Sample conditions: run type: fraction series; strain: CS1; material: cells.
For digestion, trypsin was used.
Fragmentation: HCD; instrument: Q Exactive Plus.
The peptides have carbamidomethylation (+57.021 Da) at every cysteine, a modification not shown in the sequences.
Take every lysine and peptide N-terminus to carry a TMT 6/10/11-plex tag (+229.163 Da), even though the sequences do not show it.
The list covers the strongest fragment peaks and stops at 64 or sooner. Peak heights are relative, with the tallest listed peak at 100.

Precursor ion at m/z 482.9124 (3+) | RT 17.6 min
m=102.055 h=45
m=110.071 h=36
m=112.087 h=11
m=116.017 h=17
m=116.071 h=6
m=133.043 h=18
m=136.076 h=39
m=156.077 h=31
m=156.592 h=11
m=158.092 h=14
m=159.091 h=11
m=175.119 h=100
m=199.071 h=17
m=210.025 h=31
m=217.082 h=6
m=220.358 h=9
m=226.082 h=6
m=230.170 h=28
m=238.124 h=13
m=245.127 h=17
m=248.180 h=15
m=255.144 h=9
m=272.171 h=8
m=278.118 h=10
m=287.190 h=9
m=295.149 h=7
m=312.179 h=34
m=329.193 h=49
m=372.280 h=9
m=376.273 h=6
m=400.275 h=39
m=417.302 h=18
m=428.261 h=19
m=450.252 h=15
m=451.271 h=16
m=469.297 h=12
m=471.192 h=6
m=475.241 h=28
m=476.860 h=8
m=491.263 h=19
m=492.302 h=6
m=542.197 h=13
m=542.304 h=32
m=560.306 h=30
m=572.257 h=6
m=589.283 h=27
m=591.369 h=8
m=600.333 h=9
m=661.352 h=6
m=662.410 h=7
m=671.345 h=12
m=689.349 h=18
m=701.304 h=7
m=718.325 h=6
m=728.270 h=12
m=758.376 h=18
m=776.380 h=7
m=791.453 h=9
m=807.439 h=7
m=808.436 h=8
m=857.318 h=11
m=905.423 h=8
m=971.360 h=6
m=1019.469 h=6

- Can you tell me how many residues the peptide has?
  It contains 11 residues.

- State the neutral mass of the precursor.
  1445.715 Da, i.e. (m/z − 1.00728) × 3.

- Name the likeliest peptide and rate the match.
  GLCESENVGPR
P(correct): 99%
Competing matches: -

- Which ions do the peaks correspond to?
  102.06: imm(E)
112.09: imm(R-NH3)
133.04: imm(C(cam))
158.09: y1-NH3
175.12: y1
230.17: intact tag
255.14: y2-NH3
272.17: y2
287.19: b1
329.19: y3
372.28: a2
400.28: b2
428.26: y4
542.30: y5
560.31: b3
572.26: y10-NH3++
661.35: a4
671.35: y6
689.35: b4
758.38: y7
776.38: b5
905.42: b6
1019.47: b7